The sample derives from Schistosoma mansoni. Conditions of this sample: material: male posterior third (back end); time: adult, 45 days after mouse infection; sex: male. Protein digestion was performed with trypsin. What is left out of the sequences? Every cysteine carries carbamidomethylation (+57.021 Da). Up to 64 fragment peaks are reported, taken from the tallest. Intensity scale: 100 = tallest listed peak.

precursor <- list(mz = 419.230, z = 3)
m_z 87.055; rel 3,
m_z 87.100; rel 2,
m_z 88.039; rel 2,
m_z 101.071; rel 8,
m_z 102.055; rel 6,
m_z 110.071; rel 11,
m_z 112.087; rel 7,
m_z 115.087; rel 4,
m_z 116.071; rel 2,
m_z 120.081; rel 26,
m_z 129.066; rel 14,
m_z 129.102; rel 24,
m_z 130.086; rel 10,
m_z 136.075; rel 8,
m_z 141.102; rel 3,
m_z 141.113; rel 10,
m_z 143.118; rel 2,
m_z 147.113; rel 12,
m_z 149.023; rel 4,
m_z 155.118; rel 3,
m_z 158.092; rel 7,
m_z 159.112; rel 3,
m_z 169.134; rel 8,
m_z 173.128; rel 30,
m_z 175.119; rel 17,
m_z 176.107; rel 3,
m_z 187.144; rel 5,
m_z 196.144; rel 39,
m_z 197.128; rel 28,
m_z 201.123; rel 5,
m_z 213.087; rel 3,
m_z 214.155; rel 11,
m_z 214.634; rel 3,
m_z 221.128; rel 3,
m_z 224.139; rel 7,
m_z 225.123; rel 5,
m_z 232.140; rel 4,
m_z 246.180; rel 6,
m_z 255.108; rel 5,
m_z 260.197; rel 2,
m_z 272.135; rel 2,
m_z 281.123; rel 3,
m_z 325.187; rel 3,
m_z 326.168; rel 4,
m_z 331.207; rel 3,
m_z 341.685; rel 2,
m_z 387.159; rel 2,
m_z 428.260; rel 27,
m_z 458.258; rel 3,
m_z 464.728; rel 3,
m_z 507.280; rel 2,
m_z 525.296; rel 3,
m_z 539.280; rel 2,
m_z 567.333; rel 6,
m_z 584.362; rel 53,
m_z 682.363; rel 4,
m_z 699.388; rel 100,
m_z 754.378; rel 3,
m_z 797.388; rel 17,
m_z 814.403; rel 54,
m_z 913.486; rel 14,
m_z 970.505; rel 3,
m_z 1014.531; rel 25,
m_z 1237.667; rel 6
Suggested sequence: QITVN(+0.98)DRPVGR (99%)
Mods: deamidation on N5 | Elemental formula: C52H90N18O18 | Monoisotopic mass: 1254.6680 Da | Explained intensity: 58% | Cleavages seen: 8 of 10 | Measured neutral mass: 1254.668 Da | Stretches of unproven order: Q1-I2, V4-N5
What each peak is: 175.119 is y1+; 232.140 is y2+; 331.207 is y3+; 428.260 is y4+; 214.634 is y4++; 584.362 is y5+; 699.388 is y6+; 913.486 is y8+; 1014.531 is y9+; 158.092 is y1-NH3+; 567.333 is y5-NH3+; 682.363 is y6-NH3+; 341.685 is y6-NH3++; 797.388 is y7-NH3+; 224.139 is b2-H2O+; 225.123 is b2-NH3+; 325.187 is b3-H2O+; 326.168 is b3-NH3+; 539.280 is b5-H2O+; 101.071 is a1+; 214.155 is a2+; 169.134 is int PV-CO; 173.128 is int TV-CO; 197.128 is int PV; 201.123 is int TV; 272.135 is int DR; 387.159 is int N(+0.98)DR; 88.039 is imm(D); 112.087 is imm(R-NH3)